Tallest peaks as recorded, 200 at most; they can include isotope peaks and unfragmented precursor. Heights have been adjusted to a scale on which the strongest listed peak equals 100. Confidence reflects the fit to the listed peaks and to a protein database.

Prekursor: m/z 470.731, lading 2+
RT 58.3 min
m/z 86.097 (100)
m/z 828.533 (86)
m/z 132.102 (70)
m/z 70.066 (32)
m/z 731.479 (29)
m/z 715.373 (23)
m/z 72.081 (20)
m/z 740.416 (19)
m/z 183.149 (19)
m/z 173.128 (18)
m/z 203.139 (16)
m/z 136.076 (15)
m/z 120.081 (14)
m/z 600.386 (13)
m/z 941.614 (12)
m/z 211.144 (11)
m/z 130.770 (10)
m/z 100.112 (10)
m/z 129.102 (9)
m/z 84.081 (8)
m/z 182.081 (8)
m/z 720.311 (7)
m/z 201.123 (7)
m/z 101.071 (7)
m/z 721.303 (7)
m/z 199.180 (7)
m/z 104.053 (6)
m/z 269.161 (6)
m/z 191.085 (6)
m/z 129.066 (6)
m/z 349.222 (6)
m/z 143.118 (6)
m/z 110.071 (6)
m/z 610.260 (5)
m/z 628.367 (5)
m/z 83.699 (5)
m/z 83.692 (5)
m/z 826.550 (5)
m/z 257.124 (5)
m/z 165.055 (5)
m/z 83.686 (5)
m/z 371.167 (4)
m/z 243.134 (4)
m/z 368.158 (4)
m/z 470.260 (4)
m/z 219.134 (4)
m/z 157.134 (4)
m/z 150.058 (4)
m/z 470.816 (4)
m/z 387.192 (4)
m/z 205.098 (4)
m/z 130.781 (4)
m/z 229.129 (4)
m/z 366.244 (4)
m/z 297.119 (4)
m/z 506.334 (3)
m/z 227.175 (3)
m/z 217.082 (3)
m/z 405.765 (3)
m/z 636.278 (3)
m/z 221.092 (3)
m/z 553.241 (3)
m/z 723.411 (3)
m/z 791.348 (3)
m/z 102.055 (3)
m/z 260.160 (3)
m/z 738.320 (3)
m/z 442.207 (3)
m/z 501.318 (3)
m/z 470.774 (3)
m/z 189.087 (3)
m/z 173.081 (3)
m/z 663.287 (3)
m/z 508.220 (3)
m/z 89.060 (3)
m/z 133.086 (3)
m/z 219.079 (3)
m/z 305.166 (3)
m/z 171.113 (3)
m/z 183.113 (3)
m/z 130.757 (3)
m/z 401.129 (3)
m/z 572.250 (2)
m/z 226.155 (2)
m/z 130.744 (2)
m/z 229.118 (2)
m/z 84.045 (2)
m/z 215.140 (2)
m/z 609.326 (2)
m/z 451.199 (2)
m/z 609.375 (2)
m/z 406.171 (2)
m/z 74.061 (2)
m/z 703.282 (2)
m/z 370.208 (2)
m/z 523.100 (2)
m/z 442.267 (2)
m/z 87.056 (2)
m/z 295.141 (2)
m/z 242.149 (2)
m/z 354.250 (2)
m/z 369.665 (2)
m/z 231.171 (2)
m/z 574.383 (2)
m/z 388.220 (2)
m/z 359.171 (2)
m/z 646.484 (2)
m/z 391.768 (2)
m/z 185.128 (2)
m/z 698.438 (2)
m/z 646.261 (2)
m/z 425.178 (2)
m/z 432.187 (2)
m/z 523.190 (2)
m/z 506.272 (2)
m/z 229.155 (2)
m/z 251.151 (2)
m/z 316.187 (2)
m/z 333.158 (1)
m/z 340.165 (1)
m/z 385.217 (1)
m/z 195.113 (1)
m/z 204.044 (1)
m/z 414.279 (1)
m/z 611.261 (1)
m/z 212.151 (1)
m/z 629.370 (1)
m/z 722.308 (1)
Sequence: FGYGQGAGAL
Estimated confidence: 0.99
PTMs: none | Elemental formula: C43H61N11O13 | Theoretical neutral mass: 939.4450 Da | Cleavages seen: 8 of 9 | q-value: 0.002 | From protein: Cysteine and glycine-rich protein 2 (CSRP2, Q16527) | Position in protein: 180-189 | Protein's organism: Homo sapiens | Neutral mass: 939.447 Da | Order not shown by the fragments: F1-G2
Peak annotations: y1 (132.102) | y2 (203.139) | y3 (260.160) | y5 (388.220) | b2 (205.098) | b3 (368.158) | b4 (425.178) | b5 (553.241) | b6 (610.260) | b8 (738.320) | y2-H2O (185.128) | y3-H2O (242.149) | b7-H2O (663.287) | b8-H2O (720.311) | b9-H2O (791.348) | a3 (340.165) | int(QGA) (257.124) | int(GYGQ) (406.171) | immonium Q-NH3 (84.045) | immonium L/I (86.097) | immonium Q (101.071) | immonium F (120.081) | immonium Y (136.076) | b6 iso1 (611.261)

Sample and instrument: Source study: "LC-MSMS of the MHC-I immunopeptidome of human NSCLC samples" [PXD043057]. Organism of origin: Homo sapiens. The sample: material: lung tumor tissue; clinical group: non-small cell lung carcinoma; extract: MHC class I immunoprecipitation (W6/32), eluted peptides. Protease treatment was omitted before the peptides were measured. The peptides were measured on orbitrap.